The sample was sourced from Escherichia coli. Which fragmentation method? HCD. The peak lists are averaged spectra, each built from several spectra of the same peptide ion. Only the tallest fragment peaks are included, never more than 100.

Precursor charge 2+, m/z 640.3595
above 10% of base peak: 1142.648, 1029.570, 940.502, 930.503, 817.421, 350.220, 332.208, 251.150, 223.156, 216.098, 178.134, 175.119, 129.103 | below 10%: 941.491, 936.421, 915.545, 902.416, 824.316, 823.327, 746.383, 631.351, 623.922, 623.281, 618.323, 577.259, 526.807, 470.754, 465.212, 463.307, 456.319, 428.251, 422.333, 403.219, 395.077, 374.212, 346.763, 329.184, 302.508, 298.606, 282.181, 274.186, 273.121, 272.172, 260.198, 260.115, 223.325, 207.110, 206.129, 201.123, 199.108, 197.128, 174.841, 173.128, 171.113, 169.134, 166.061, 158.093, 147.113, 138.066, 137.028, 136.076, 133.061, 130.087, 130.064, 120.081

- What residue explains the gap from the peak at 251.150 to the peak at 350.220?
  Peak-to-peak difference 99.070; matches valine (V), residue mass 99.068.

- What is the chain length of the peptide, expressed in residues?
  11 amino acid residues.

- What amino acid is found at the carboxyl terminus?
  R = arginine.

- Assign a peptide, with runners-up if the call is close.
  1. HLVIAQQSLDR 99%

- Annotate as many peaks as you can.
  158.093  y1-NH3
173.128  int SL-CO
175.119  y1
201.123  int SL
216.098  int QS
223.156  a2
251.150  b2
273.121  y2-NH3
329.184  int QSL
332.208  b3-H2O
350.220  b3
463.307  b4
618.323  y5
631.351  precursor-H2O++
746.383  y6
817.421  y7
930.503  y8
1029.570  y9
1142.648  y10

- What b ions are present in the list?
  b2, b3 and b4.

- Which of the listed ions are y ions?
  y1, y5, y6, y7, y8, y9 and y10.

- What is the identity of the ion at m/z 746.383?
  m/z 746.383 corresponds to y6, i.e. the last 6 residues (QQSLDR), charge 1+.